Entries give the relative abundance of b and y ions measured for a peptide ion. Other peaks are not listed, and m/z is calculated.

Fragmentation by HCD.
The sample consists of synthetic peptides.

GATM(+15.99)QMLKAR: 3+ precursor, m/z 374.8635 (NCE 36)
129.066 285 b2+
175.119 999 y1+
230.114 35 b3+
244.171 61 y4++
246.156 545 y2+
374.251 658 y3+
447.238 63 y7++
487.335 602 y4+
618.376 289 y5+
746.434 206 y6+

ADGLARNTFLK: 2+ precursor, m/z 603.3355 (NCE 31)
147.113 627 y1+
187.071 105 b2+
244.093 135 b3+
260.197 368 y2+
357.177 53 b4+
400.206 99 b8++
407.265 65 y3+
425.251 13 y7++
473.741 38 b9++
481.793 23 y8++
508.313 10 y4+
510.303 999 y9++
567.817 101 y10++
584.315 61 b6+
622.356 36 y5+
698.358 45 b7+
778.457 48 y6+
799.406 273 b8+
849.494 165 y7+
946.474 771 b9+
962.578 11 y8+
1019.600 100 y9+
1059.558 567 b10+
1134.627 15 y10+

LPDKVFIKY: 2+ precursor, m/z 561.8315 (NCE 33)
182.081 210 y1+
211.144 88 b2+
310.176 412 y2+
326.171 54 b3+
350.705 12 b6++
399.250 25 y6++
423.260 70 y3+
454.266 74 b4+
456.763 39 y7++
471.295 77 b8++
505.289 999 y8++
553.334 196 b5+
570.329 118 y4+
669.397 100 y5+
700.403 788 b6+
797.492 123 y6+
813.487 310 b7+
912.519 254 y7+
1009.572 325 y8+

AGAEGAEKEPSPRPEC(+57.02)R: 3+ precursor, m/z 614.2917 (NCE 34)
129.066 199 b2+
175.119 55 y1+
200.103 214 b3+
329.146 54 b4+
335.150 191 y2+
386.167 26 b5+
407.703 31 y6++
457.204 36 b6+
499.745 873 y8++
561.245 92 y4+
564.267 160 y9++
628.314 405 y10++
689.341 13 b14++
692.836 348 y11++
714.342 18 b8+
728.354 275 y12++
753.863 17 b15++
756.865 999 y13++
821.386 303 y14++
843.384 95 b9+
856.905 83 y15++
885.415 50 y16++
998.484 52 y8+

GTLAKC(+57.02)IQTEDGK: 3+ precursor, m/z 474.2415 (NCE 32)
147.113 255 y1+
159.076 355 b2+
204.134 823 y2+
319.161 418 y3+
343.198 872 b4+
448.204 205 y4+
539.763 420 y9++
549.251 999 y5+
575.282 727 y10++
631.323 211 b6+
631.824 365 y11++
677.310 273 y6+
790.394 341 y7+
950.425 792 y8+
1078.520 77 y9+

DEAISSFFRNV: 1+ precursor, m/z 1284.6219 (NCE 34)
232.129 33 y2+
245.077 135 b2+
316.114 455 b3+
388.230 71 y3+
429.198 231 b4+
516.230 54 b5+
535.299 102 y4+
603.262 48 b6+
682.367 85 y5+
750.330 39 b7+
769.399 92 y6+
856.431 63 y7+
897.399 40 b8+
969.515 44 y8+
1040.552 409 y9+
1053.500 256 b9+
1167.543 140 b10+
1169.595 999 y10+

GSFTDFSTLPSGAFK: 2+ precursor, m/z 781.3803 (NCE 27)
145.061 13 b2+
147.113 30 y1+
292.129 74 b3+
294.181 81 y2+
393.177 105 b4+
422.240 44 y4+
508.204 93 b5+
509.272 47 y5+
527.782 5 y10++
606.325 999 y6+
635.819 5 y12++
655.272 79 b6+
709.354 16 y13++
719.409 230 y7+
742.304 33 b7+
820.456 305 y8+
843.352 14 b8+
907.488 639 y9+
956.436 26 b9+
1054.557 400 y10+
1169.584 353 y11+
1268.579 6 b13+
1270.631 200 y12+
1417.700 5 y13+

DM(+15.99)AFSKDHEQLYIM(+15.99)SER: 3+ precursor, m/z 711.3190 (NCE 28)
175.119 223 y1+
263.070 557 b2+
334.107 445 b3+
391.194 68 y3+
481.175 41 b4+
538.229 227 y4+
539.219 255 b9++
592.784 47 y9++
603.248 365 b10++
651.313 386 y5+
659.790 324 b11++
661.314 161 y10++
741.322 217 b12++
814.376 742 y6+
826.391 424 y13++
899.925 481 y14++
927.460 434 y7+
935.444 999 y15++
948.388 59 b8+
979.419 55 b16++
1055.519 154 y8+